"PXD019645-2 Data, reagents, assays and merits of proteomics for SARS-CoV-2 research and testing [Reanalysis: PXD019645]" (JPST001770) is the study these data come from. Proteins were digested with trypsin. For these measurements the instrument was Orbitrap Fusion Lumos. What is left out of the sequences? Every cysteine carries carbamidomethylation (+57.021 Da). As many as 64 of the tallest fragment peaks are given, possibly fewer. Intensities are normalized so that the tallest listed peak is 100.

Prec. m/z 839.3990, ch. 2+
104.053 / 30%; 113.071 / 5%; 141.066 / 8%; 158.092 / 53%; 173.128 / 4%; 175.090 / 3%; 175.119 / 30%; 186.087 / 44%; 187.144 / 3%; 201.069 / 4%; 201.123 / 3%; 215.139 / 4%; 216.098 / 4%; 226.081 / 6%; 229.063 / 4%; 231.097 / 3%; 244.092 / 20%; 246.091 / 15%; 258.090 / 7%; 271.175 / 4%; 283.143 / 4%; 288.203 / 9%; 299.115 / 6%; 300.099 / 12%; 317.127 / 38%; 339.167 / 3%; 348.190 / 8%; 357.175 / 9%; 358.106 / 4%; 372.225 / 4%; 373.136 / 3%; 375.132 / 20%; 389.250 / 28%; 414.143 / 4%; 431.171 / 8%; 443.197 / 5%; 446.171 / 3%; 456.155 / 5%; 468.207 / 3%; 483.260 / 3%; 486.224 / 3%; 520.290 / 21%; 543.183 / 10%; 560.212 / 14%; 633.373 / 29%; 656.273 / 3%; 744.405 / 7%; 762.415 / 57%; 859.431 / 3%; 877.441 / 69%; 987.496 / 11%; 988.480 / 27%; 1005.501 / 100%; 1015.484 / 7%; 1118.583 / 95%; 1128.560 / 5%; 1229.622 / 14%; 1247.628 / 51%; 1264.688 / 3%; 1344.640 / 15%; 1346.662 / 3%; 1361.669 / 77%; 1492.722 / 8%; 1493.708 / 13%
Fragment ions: 175.119 [y1 +R]; 288.203 [y2 +I]; 389.250 [y3 +T]; 520.290 [y4 +M]; 633.373 [y5 +L]; 762.415 [y6 +E]; 877.441 [y7 +D]; 1005.501 [y8 +Q]; 1118.583 [y9 +L]; 1247.628 [y10 +E]; 1361.669 [y11 +N]; 1492.722 [y12 +M]; 186.087 [b2 +NA]; 317.127 [b3 +M]; 431.171 [b4 +N]; 560.212 [b5 +E]; 271.175 [y2-NH3]; 372.225 [y3-NH3]; 744.405 [y6-H2O]; 859.431 [y7-H2O]; 987.496 [y8-H2O]; 988.480 [y8-NH3]; 1229.622 [y10-H2O]; 1344.640 [y11-NH3]; 299.115 [b3-H2O]; 300.099 [b3-NH3]; 414.143 [b4-NH3]; 543.183 [b5-NH3]; 656.273 [b6-NH3]; 158.092 [a2]; 187.144 [internal TI-CO]; 215.139 [internal TI]; 216.098 [internal NE-CO]; 226.081 [internal NE-H2O]; 244.092 [internal NE]; 246.091 [internal MN]; 339.167 [internal NEL-H2O]; 357.175 [internal NEL]; 373.136 [internal QDE]; 375.132 [internal MNE]; 446.171 [internal AMNE]; 104.053 [imm(M)]
Interpretation: NAMNELQDELMTIR
Posterior probability: 0.99
Chemical formula: C68H116N20O25S2
Theoretical neutral mass: 1676.7862 Da
Explained intensity: 90%
Backbone bonds with an ion: 12 of 13
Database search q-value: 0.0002
Measured neutral mass: 1676.783 Da
Order not fixed by the main ion series: N1-A2